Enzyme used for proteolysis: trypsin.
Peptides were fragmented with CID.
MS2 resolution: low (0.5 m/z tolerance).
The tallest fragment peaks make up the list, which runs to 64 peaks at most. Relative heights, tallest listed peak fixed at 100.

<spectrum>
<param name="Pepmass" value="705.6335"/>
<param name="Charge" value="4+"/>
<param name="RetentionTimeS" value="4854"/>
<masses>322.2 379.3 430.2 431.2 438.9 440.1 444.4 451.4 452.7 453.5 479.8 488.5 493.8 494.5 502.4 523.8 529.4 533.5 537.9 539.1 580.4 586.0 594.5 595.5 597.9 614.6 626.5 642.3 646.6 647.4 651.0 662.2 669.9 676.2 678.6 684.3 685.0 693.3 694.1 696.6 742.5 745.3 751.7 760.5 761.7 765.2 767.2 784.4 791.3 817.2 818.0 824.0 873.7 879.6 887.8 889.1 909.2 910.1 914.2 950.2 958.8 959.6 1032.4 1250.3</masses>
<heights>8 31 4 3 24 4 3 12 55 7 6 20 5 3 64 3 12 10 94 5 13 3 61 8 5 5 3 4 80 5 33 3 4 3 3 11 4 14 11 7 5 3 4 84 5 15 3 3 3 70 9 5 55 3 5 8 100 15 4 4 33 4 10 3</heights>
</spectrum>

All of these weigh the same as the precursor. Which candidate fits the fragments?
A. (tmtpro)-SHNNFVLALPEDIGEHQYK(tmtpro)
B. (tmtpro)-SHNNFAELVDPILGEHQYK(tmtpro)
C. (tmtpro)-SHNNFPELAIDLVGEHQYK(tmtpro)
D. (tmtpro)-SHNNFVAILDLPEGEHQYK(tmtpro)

Option D, (tmtpro)-SHNNFVAILDLPEGEHQYK(tmtpro).

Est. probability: 0.99
Peak annotations: y1+ = 451.4; y2+ = 614.6; y3+ = 742.5; y4+ = 879.6; y6++ = 533.5; y7++ = 597.9; y8++ = 646.6; y10++ = 760.5; y11++ = 817.2; y12++ = 873.7; y13++ = 909.2; y14++ = 958.8; y15++ = 1032.4; b2+ = 529.4; b3++ = 322.2; b4++ = 379.3; b5++ = 452.7; b6++ = 502.4; b7++ = 537.9; b8++ = 594.5; b9++ = 651.0; b11++ = 765.2; b16+++ = 693.3